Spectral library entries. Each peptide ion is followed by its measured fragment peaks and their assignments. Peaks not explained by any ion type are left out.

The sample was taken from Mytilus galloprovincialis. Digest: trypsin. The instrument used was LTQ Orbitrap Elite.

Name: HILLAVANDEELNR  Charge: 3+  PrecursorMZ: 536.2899
548.36,100 = b(5)
364.23,74 = b(3)
251.15,71 = b(2)
223.16,71 = a(2)
477.32,53 = b(4)
110.07,50 = imm H
660.33,39 = y(5)
531.29,36 = y(4)
402.25,33 = y(3)
872.37,27 = y(7)-NH3
346.23,18 = b(3)-H2O
102.05,15 = imm E
158.09,13 = y(1)-NH3
Certainty: 0.99